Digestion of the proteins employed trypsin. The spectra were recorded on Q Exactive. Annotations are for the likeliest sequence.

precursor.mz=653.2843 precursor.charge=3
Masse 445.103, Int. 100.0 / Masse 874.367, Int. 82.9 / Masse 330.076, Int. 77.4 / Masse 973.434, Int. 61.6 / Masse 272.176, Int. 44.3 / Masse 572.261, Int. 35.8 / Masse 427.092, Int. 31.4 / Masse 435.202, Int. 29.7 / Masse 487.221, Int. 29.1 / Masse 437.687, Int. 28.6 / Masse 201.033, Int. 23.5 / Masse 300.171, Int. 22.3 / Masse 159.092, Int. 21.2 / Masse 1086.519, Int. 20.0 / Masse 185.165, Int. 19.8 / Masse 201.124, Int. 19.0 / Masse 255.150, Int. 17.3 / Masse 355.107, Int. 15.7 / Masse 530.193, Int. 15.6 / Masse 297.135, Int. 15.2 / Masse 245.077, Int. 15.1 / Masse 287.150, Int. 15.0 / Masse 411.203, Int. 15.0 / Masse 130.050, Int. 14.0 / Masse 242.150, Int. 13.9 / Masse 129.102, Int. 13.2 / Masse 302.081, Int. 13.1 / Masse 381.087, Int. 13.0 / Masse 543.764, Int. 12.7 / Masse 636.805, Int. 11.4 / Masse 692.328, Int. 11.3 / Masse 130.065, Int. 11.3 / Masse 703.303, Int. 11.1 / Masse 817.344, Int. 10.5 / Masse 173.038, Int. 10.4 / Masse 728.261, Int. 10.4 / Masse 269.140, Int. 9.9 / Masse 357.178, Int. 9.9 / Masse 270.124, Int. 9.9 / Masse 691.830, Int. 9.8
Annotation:
  435.202 y3
  572.261 y4
  703.303 y5
  817.344 y6
  874.367 y7
  437.687 y7++
  973.434 y8
  487.221 y8++
  1086.519 y9
  543.764 y9++
  636.805 y10++
  201.033 b2
  330.076 b3
  445.103 b4
  129.102 y1-H2O
  427.092 b4-H2O
  173.038 a2
  302.081 a3
  242.150 internal LQ
  245.077 internal ED
  272.176 internal WL-CO
  300.171 internal WL
  357.178 internal DLQ
  159.092 imm(W)
First choice: C[+39.9949]GEDLQWLVGNMHC[+57.0215]QK (75%)